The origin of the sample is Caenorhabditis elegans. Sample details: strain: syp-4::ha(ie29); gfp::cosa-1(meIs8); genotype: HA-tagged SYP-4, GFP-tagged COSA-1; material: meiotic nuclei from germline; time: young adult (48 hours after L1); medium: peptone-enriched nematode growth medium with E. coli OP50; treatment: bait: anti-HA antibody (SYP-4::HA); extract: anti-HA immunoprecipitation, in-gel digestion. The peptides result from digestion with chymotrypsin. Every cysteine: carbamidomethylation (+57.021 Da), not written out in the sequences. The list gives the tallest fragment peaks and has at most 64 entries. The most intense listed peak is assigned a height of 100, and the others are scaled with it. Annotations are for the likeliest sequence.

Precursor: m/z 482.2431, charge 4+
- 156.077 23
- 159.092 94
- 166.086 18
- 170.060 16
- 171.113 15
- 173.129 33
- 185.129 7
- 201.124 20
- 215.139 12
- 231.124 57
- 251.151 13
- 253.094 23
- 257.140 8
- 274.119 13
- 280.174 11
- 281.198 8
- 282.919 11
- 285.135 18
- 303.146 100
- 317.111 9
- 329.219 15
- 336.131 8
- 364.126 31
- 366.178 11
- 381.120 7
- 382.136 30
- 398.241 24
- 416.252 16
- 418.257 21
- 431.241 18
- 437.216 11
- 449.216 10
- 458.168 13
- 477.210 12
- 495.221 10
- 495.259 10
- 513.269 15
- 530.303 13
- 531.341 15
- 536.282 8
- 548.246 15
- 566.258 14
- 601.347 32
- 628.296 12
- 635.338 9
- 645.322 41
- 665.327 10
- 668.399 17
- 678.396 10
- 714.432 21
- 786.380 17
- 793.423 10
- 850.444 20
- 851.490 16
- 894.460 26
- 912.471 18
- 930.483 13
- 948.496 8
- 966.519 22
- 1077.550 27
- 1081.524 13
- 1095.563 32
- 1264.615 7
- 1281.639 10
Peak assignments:
| m/z | ion |
|---|---|
| 166.086 | y1 +F |
| 303.146 | y2 +H |
| 431.241 | y3 +K |
| 601.347 | y5 +AV |
| 714.432 | y6 +L |
| 851.490 | y7 +H |
| 966.519 | y8 +D |
| 1095.563 | y9 +E |
| 1281.639 | y10 +W |
| 329.219 | b3 +KSL |
| 416.252 | b4 +S |
| 645.322 | b6 +ND |
| 285.135 | y2-H2O |
| 1077.550 | y9-H2O |
| 1264.615 | y10-NH3 |
| 398.241 | b4-H2O |
| 513.269 | b5-NH3 |
| 257.140 | b5-NH3^2+ |
| 628.296 | b6-NH3 |
| 171.113 | AV internal |
| 173.129 | SL-CO internal |
| 185.129 | LA internal |
| 201.124 | SL internal |
| 251.151 | HL internal |
| 253.094 | DH internal |
| 317.111 | SND internal |
| 364.126 | EDH-H2O internal |
| 366.178 | DHL internal |
| 382.136 | EDH internal |
| 437.216 | DHLA internal |
| 495.221 | EDHL internal |
| 159.092 | imm. W |
Best hit: KSLSNDWEDHLAVKHF
Estimated probability: 0.99
Modified residues: none
Molecular formula: C87H128N24O26
Monoisotopic mass: 1924.9432 Da
Error: +0.1 ppm
Cleavages seen: 11 of 15
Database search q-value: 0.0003
Protein: Heat shock protein 90 (hsp-90, Q18688)
Location: 285-300
Observed mass: 1924.943 Da
Order not shown by the fragments: K1-L3, N5-D6, A12-V13